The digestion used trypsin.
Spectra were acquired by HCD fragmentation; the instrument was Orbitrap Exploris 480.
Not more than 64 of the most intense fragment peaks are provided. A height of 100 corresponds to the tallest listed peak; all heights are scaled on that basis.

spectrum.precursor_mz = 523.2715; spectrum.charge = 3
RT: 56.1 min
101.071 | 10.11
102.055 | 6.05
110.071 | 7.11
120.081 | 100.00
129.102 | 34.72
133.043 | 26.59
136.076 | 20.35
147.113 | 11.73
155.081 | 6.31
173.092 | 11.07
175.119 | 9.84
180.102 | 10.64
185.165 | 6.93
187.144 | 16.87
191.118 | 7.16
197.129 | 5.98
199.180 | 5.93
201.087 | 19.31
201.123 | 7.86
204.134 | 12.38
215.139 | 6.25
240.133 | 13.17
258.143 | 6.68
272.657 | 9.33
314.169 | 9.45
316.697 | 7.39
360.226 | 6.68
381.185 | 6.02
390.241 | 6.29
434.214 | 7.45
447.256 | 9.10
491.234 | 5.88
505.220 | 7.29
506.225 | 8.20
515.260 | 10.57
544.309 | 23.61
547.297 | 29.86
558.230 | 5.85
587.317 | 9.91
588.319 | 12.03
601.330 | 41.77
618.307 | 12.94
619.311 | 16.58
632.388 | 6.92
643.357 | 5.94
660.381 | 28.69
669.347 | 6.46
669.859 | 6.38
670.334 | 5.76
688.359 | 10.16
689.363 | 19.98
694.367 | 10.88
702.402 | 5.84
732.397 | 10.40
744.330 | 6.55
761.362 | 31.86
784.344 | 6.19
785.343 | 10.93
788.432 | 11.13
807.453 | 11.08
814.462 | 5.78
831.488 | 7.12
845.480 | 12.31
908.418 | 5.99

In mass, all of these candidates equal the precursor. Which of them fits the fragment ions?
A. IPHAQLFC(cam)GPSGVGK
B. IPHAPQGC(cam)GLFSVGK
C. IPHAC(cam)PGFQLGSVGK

A

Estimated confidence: confident
Fragment matches:
120.08	imm(F)
601.33	y7
129.10	y1-H2O
761.36	y8
547.30	b5
660.38	b6
133.04	imm(C(cam))
544.31	y6
204.13	y2
147.11	y1
807.45	b7
694.37	internal-PHAQLF
101.07	imm(Q)
272.66	y6++
447.26	y5
434.21	internal-PHAQ
110.07	imm(H)
632.39	a6
360.23	y4
744.33	y8-NH3
155.08	internal-GP
381.19	y8++
908.42	y9
643.36	b6-NH3
670.33	y13-H2O++